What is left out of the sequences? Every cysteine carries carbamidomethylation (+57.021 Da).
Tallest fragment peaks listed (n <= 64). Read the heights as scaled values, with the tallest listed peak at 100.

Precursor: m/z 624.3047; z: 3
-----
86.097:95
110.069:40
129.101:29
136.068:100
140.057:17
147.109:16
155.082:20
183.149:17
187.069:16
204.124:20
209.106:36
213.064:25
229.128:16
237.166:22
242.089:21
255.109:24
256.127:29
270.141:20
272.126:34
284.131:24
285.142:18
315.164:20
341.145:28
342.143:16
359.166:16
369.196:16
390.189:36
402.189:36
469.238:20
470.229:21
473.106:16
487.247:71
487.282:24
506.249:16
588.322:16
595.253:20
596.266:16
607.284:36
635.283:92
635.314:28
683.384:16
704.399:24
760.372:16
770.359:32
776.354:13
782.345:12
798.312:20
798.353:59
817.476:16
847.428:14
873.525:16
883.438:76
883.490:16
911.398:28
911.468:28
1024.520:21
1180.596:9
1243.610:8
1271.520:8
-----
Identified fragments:
  760.372 y7+
  635.283 b5+
  798.353 b6+ +Y
  1024.520 b8+ +LL
  470.229 y5-NH3+
  255.109 b2-NH3+
  607.284 a5+
  770.359 a6+
  86.097 immonium L/I
Best match: DRFSEYLLSCLPGEGK, 0.90
Modified residues: only the fixed ones | Backbone bonds with an ion: 4 of 15 | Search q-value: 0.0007 | Neutral mass: 1869.892 Da

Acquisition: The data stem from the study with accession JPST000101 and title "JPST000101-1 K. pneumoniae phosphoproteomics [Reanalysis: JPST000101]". The sample analysed here came from Klebsiella pneumoniae. The sample: extract: phosphopeptide enrichment. Cleavage enzyme: trypsin. These spectra were measured on TripleTOF 5600.